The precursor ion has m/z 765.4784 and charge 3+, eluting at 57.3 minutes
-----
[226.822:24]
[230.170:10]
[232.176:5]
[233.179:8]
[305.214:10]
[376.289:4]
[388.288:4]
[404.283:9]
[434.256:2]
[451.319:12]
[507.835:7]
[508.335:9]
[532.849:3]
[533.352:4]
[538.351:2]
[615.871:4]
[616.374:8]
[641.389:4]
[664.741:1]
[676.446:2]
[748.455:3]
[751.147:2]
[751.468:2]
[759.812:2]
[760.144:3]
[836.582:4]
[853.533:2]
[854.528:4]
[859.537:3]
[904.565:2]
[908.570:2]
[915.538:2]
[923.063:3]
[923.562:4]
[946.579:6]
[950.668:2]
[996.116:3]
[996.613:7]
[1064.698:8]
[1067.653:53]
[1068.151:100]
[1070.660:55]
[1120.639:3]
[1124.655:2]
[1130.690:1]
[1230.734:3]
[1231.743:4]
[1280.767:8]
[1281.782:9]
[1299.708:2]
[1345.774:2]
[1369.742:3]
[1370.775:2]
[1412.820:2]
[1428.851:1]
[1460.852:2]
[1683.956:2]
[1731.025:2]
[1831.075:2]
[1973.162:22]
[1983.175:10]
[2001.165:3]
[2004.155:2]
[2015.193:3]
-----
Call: [TMTpro]-VK[TMTpro]LDTDMK[TMTpro]K[TMTpro], probability 90%
Modifications: a TMTpro tag on the N-terminus, a TMTpro tag on K2, a TMTpro tag on K8 and a TMTpro tag on K9
Elemental formula: C78[13C]28H184N16[15N]8O27S
Monoisotopic mass: 2293.4186 Da
Mass error: -2.3 ppm
Cleavages seen: 6 of 8
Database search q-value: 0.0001
Protein match: Peptidyl-prolyl cis-trans isomerase (fkpA, Q6MK44)
Position in protein: 24-32
Species: Bdellovibrio bacteriovorus
Fragment matches: 305.214 (intact tag) | 376.289 (a1) | 404.283 (b1) | 451.319 (y1) | 507.835 (y3++) | 532.849 (b4++) | 615.871 (y5++) | 759.812 (precursor-NH3+++) | 760.144 (precursor-NH3+++ isotope) | 836.582 (b2) | 1064.698 (b4) | 1230.734 (y5) | 1231.743 (y5 isotope) | 1280.767 (b6) | 1345.774 (y6)

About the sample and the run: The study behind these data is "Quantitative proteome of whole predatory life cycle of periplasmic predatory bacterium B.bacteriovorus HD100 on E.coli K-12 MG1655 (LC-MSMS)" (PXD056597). The sample was obtained from Bdellovibrio bacteriovorus HD100. The sample: strain: HD100 and K-12 MG1655; material: cell pellet; genotype: wild type; medium: Ca/HEPES buffer. Peptides were generated by digestion with trypsin. MS/MS acquired on Orbitrap Fusion Lumos.